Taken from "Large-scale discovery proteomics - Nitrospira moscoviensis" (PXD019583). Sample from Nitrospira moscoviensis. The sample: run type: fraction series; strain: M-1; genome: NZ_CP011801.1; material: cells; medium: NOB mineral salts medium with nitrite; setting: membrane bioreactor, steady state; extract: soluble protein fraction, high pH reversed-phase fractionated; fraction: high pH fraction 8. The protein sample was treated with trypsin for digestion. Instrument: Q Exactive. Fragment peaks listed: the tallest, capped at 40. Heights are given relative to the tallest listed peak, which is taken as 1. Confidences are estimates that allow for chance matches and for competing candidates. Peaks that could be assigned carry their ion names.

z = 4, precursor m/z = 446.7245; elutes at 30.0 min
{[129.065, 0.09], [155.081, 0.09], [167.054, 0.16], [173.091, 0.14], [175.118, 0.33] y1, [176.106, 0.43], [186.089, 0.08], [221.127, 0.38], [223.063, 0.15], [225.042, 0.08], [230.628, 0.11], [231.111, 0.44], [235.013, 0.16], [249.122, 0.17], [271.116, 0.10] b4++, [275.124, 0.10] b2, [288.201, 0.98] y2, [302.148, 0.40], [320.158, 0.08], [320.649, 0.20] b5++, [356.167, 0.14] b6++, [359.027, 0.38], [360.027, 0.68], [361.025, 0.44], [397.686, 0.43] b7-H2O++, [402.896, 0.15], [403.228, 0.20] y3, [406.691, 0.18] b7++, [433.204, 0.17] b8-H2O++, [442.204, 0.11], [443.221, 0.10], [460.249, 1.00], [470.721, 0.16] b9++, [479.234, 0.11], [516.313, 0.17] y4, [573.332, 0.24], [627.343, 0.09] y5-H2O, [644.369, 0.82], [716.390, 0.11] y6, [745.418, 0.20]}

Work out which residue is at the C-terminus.
Arginine, i.e. R.

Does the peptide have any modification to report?
None.

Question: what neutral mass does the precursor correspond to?
The m/z less the proton mass (1.00728), all multiplied by 4, is 1782.869 Da.

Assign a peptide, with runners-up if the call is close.
HHHEVATAGQAEIDIR
Estimated confidence: very high, 99%

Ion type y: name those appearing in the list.
y1, y2, y3, y4 and y6.

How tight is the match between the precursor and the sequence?
The calculated m/z comes out at 446.7263, for an error of -4.1 ppm.

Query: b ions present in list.
b2, b4, b5, b6, b7 and b9.